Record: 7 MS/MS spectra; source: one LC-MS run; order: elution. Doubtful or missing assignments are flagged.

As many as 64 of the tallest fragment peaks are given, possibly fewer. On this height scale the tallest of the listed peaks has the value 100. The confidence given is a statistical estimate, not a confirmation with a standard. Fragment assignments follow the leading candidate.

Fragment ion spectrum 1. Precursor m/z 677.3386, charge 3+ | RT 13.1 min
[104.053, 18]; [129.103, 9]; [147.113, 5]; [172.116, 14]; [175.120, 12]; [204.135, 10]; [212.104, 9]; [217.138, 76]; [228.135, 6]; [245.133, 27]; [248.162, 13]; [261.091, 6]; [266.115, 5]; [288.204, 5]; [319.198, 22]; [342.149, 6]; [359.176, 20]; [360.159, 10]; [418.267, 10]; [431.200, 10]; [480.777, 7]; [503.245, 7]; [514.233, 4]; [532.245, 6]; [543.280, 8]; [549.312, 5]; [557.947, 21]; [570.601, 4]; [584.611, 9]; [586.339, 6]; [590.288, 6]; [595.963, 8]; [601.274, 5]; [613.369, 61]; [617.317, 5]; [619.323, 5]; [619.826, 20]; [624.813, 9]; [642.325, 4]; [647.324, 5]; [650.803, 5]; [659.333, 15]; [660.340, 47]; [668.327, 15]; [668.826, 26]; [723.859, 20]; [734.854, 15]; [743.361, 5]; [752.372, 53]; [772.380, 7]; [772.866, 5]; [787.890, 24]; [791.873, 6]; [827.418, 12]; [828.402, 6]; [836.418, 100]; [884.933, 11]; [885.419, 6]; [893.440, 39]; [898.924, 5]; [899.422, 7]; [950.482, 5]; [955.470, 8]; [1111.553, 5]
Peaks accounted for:
| m/z | ion |
|---|---|
| 104.053 | imm(M) |
| 129.103 | y1-H2O |
| 147.113 | y1 |
| 204.135 | y2 |
| 212.104 | internal NP |
| 217.138 | a2 |
| 228.135 | internal IN |
| 245.133 | b2 |
| 342.149 | b3-NH3 |
| 359.176 | b3 |
| 503.245 | y5 |
| 557.947 | y16+++ |
| 595.963 | y17+++ |
| 624.813 | y11++ |
| 642.325 | y6-NH3 |
| 723.859 | y13++ |
| 743.361 | y14-H2O++ |
| 752.372 | y14++ |
| 787.890 | y15++ |
| 827.418 | y16-H2O++ |
| 836.418 | y16++ |
| 884.933 | y17-NH3++ |
| 893.440 | y17++ |
| 1111.553 | y10 |
First choice: MINPAGPTHGH[Oxidation]EIRPSDGK (prob. 65%); else other (prob. 35%)

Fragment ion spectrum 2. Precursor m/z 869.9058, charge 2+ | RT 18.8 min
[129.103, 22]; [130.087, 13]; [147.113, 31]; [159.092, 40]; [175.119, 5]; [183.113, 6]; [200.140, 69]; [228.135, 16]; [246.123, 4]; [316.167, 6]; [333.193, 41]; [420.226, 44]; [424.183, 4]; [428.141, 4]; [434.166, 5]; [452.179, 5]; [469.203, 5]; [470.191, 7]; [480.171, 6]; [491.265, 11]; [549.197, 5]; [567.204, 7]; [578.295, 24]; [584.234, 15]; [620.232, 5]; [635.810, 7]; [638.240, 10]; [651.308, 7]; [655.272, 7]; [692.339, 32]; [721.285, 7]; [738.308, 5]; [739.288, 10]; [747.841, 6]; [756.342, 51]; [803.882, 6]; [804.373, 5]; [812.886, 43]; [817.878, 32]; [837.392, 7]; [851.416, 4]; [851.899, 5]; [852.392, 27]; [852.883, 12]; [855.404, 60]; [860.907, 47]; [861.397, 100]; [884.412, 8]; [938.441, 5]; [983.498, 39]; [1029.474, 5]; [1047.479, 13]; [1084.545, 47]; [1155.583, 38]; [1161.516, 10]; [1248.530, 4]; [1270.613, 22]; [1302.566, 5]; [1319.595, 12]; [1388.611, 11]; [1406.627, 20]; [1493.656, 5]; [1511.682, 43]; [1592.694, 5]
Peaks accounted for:
| m/z | ion |
|---|---|
| 129.103 | y1-H2O |
| 130.087 | y1-NH3 |
| 147.113 | y1 |
| 159.092 | imm(W) |
| 200.140 | a2 |
| 228.135 | b2 |
| 316.167 | y2-NH3 |
| 333.193 | y2 |
| 420.226 | y3 |
| 452.179 | b5-NH3 |
| 469.203 | b5 |
| 491.265 | y4 |
| 567.204 | b6-NH3 |
| 578.295 | y5 |
| 584.234 | b6 |
| 635.810 | y11++ |
| 638.240 | b7-NH3 |
| 655.272 | b7 |
| 692.339 | y6 |
| 738.308 | b8-H2O |
| 739.288 | b8-NH3 |
| 756.342 | y14++ |
| 803.882 | y15-H2O++ |
| 804.373 | y15-NH3++ |
| 812.886 | y15++ |
| 837.392 | y7-H2O |
| 855.404 | y7 |
| 860.907 | prec-H2O++ |
| 861.397 | prec-NH3++ |
| 884.412 | b9 |
| 983.498 | y8 |
| 1029.474 | b10-H2O |
| 1047.479 | b10 |
| 1084.545 | y9 |
| 1155.583 | y10 |
| 1161.516 | b11 |
| 1270.613 | y11 |
| 1302.566 | b13-NH3 |
| 1319.595 | b13 |
| 1388.611 | b14-H2O |
| 1406.627 | b14 |
| 1511.682 | y14 |
| 1592.694 | b15 |
First choice: NLN[Ammonia-loss]GSDATKYNSASWK (prob. 70%); else other (prob. 30%)

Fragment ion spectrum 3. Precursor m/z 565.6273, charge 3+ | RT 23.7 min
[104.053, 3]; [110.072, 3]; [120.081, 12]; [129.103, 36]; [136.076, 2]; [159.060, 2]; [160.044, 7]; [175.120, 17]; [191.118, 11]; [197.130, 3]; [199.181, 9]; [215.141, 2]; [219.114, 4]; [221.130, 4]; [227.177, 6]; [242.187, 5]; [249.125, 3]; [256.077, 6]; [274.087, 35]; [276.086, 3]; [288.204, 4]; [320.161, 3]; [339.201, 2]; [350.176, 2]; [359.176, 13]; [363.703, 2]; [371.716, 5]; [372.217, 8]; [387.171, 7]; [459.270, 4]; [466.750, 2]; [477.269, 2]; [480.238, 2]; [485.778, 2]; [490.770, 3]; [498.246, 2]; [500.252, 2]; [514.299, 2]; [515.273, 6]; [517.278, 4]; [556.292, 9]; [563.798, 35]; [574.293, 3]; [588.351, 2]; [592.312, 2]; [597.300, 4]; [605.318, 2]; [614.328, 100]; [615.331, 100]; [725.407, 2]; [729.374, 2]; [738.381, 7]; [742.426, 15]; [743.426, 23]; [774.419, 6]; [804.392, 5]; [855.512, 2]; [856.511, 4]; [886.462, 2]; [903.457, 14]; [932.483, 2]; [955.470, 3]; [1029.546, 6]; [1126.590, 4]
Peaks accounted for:
| m/z | ion |
|---|---|
| 120.081 | imm(F) |
| 175.120 | y1 |
| 191.118 | a2 |
| 219.114 | b2 |
| 320.161 | b3 |
| 466.750 | y8++ |
| 500.252 | y4-NH3 |
| 515.273 | y9++ |
| 517.278 | y4 |
| 563.798 | y10++ |
| 605.318 | y11-H2O++ |
| 614.328 | y11++ |
| 729.374 | y13-H2O++ |
| 738.381 | y13++ |
| 804.392 | y7 |
| 932.483 | y8 |
| 1029.546 | y9 |
| 1126.590 | y10 |
First choice: AFTFTPPKGTEVQDR isolated at M+1 (prob. 99%)
Bond coverage: 9 of 14
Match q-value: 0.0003
Order not fixed by the main ion series: A1-F2, G9-E11, V12-D14

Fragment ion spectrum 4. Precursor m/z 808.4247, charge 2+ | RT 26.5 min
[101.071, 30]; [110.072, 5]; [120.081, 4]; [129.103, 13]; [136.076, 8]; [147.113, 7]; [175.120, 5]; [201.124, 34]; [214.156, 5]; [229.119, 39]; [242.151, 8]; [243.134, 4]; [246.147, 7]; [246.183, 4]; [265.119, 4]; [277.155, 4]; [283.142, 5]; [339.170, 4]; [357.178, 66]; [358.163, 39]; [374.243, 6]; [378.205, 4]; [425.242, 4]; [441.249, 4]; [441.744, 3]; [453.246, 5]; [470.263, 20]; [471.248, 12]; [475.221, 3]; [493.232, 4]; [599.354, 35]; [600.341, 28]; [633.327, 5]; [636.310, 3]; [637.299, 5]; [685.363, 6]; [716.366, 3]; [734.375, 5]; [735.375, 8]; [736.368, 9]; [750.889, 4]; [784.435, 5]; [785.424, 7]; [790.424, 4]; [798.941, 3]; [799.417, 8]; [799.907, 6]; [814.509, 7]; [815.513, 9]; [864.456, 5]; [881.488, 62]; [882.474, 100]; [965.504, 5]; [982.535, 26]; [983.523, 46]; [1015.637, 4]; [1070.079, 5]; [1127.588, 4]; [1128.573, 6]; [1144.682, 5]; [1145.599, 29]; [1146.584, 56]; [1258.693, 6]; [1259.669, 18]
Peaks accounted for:
| m/z | ion |
|---|---|
| 101.071 | imm(Q) |
| 129.103 | y1-H2O |
| 136.076 | imm(Y) |
| 147.113 | y1 |
| 201.124 | a2 |
| 214.156 | internal LQ-CO |
| 229.119 | b2 |
| 242.151 | internal LQ |
| 246.183 | y2 |
| 265.119 | internal YT |
| 277.155 | internal IY |
| 283.142 | internal PQG |
| 339.170 | b3-H2O |
| 357.178 | b3 |
| 374.243 | y4 |
| 378.205 | internal IYT |
| 441.744 | y9++ |
| 453.246 | internal PQGAV |
| 470.263 | b4 |
| 599.354 | y6 |
| 633.327 | b5 |
| 685.363 | y13-H2O++ |
| 716.366 | b6-H2O |
| 734.375 | b6 |
| 785.424 | y8 |
| 799.417 | prec-H2O++ |
| 799.907 | prec-NH3++ |
| 882.474 | y9 |
| 965.504 | y10-H2O |
| 983.523 | y10 |
| 1128.573 | y11-H2O |
| 1146.584 | y11 |
| 1259.669 | y12 |
First choice: DLQIYTPGQ[Deamidated]PQGAVK (prob. 45%); else DLQIYTPGQPQ[Deamidated]GAVK (prob. 45%)
The doubt is over which residue is modified.

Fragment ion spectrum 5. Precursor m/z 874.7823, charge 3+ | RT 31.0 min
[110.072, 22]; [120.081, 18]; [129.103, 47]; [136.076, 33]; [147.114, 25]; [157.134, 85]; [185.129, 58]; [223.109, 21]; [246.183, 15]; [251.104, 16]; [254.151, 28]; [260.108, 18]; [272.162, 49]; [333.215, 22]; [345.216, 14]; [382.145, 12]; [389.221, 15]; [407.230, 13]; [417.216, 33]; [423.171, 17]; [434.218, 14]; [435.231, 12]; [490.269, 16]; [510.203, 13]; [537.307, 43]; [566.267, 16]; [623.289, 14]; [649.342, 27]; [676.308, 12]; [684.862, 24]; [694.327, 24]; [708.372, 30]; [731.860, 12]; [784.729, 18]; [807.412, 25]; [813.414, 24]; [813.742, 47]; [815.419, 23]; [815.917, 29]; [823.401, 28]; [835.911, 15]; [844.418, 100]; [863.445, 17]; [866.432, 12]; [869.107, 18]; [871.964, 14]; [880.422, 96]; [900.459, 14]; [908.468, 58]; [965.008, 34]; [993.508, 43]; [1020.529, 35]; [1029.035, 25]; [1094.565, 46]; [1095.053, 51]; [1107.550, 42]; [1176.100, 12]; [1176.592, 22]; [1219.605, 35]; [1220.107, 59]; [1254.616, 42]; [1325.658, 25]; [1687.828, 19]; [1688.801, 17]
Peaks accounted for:
| m/z | ion |
|---|---|
| 110.072 | imm(H) |
| 120.081 | imm(F) |
| 129.103 | y1-H2O |
| 136.076 | imm(Y) |
| 147.114 | y1 |
| 157.134 | a2 |
| 185.129 | b2 |
| 223.109 | internal SY-CO |
| 246.183 | y2 |
| 251.104 | internal SY |
| 254.151 | b3-H2O |
| 260.108 | internal MQ |
| 272.162 | b3 |
| 333.215 | y3 |
| 382.145 | internal SYM |
| 407.230 | a4 |
| 417.216 | b4-H2O |
| 423.171 | internal YMQ |
| 434.218 | internal PGAHA |
| 435.231 | b4 |
| 510.203 | internal SYMQ |
| 537.307 | y5 |
| 566.267 | b5 |
| 649.342 | b12++ |
| 684.862 | b13++ |
| 694.327 | b6 |
| 708.372 | y7 |
| 731.860 | y14++ |
| 807.412 | b7 |
| 815.419 | b15++ |
| 815.917 | b15++ M+1 |
| 823.401 | y8 |
| 835.911 | y17-NH3++ |
| 844.418 | y17++ |
| 863.445 | b16-NH3++ |
| 869.107 | prec-NH3+++ |
| 871.964 | b16++ |
| 880.422 | y9 |
| 908.468 | y18++ |
| 965.008 | y19++ |
| 993.508 | y10 |
| 1020.529 | y20-NH3++ |
| 1029.035 | y20++ |
| 1094.565 | y21++ |
| 1107.550 | y11 |
| 1176.100 | y22++ |
| 1176.592 | y22++ M+1 |
| 1219.605 | y23++ |
| 1220.107 | y23++ M+1 |
| 1254.616 | y12 |
| 1325.658 | y13 |
| 1687.828 | y17 |
First choice: ALSYMQLKPGAHAFNLGN[Deamidated]GNGFSVK (prob. 85%); else ALSYMQLKPGAHAFNLGNGN[Deamidated]GFSVK (prob. 10%)
The doubt is over which residue is modified.
Bond coverage: 19 of 24
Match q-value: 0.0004
Order not fixed by the main ion series: A1-L2, P9-A11, G19-N20, G21-F22

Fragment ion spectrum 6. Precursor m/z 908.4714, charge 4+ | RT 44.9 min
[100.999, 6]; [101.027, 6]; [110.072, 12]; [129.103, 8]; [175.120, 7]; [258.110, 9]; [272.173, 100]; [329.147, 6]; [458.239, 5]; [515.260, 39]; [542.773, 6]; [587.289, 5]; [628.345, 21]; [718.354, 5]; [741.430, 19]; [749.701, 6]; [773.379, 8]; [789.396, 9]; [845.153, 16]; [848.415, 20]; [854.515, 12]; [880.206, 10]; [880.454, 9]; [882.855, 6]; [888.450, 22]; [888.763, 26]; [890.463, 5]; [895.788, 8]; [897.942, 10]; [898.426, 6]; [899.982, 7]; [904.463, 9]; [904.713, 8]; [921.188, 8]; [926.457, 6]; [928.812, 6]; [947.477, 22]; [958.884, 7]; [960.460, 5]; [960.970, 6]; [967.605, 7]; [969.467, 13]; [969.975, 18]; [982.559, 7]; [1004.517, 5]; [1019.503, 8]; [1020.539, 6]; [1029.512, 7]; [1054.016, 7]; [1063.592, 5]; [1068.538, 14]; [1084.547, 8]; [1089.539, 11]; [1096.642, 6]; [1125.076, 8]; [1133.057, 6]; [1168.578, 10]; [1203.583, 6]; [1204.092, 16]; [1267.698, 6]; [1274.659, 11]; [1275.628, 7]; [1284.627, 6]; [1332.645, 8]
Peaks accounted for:
| m/z | ion |
|---|---|
| 175.120 | y1 |
| 258.110 | internal QE |
| 272.173 | y2 |
| 329.147 | internal AQE |
| 458.239 | y4 |
| 515.260 | y5 |
| 587.289 | b11-H2O++ |
| 628.345 | y6 |
| 718.354 | b6 |
| 741.430 | y7 |
| 789.396 | b7 |
| 854.515 | y8 |
| 960.460 | b18-H2O++ |
| 960.970 | b18-NH3++ |
| 967.605 | y9 |
| 969.467 | b18++ |
| 969.975 | b18++ M+1 |
| 1019.503 | b9 |
| 1096.642 | y10 |
| 1203.583 | b24++ |
| 1204.092 | b24++ M+1 |
First choice: ERFDAVAVMTATDVDKTSPAASAAQELLLLGADPR isolated at M+1 (prob. 75%); else ERFDAVAVMTATDVDKTSPAASAAQ[Deamidated]ELLLLGADPR (prob. 15%)
Deamidation and a 13C precursor both add about 1 Da.

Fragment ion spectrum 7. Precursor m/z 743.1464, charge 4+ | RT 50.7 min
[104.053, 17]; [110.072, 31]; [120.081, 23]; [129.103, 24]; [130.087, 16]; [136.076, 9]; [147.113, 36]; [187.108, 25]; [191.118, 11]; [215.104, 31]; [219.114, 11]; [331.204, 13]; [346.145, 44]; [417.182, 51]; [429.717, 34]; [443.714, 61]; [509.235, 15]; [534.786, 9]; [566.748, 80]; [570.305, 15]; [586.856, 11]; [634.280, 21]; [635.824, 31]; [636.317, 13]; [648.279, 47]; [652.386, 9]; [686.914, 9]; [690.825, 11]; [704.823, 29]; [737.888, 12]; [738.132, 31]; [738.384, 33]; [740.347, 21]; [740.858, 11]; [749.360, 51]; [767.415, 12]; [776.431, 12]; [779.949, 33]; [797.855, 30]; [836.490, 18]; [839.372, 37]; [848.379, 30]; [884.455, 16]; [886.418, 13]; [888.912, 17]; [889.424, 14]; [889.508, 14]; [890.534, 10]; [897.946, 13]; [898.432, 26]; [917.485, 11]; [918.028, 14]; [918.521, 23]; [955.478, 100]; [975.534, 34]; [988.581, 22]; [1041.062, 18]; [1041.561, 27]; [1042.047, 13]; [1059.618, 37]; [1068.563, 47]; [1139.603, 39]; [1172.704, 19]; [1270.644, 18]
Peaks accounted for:
| m/z | ion |
|---|---|
| 104.053 | imm(M) |
| 110.072 | imm(H) |
| 129.103 | y1-H2O |
| 130.087 | y1-NH3 |
| 136.076 | imm(Y) |
| 147.113 | y1 |
| 331.204 | y6++ |
| 443.714 | b7++ |
| 509.235 | b8++ |
| 566.748 | b9++ |
| 586.856 | y11++ |
| 648.279 | b10++ |
| 686.914 | y13++ |
| 704.823 | b11++ |
| 737.888 | prec-H2O++++ |
| 738.132 | prec-NH3++++ |
| 738.384 | prec-NH3++++ M+1 |
| 740.347 | b12++ |
| 749.360 | b6 |
| 776.431 | y7 |
| 779.949 | y15++ |
| 797.855 | b13++ |
| 836.490 | y16++ |
| 839.372 | b14-H2O++ |
| 848.379 | b14++ |
| 886.418 | b7 |
| 888.912 | b15-H2O++ |
| 889.508 | y8 |
| 918.028 | y17++ |
| 975.534 | y18++ |
| 988.581 | y9 |
| 1041.062 | y19++ |
| 1041.561 | y19++ M+1 |
| 1059.618 | y10 |
| 1172.704 | y11 |
First choice: RVYTNDHMDYIADTVIAVLDRASSIK isolated at M+3 (prob. 90%)
Bond coverage: 16 of 25
Order not fixed by the main ion series: R1-D6, R21-I25

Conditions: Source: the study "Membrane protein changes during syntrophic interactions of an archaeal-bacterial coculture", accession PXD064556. The study's record names Nitratidesulfovibrio vulgaris str. Hildenborough and Methanococcus maripaludis S2. Recorded for this sample: material: whole cells; medium: CCMA medium, anaerobic, 37 °C; time: stationary phase. The protease used was trypsin. These are HCD spectra acquired on Orbitrap Exploris 480.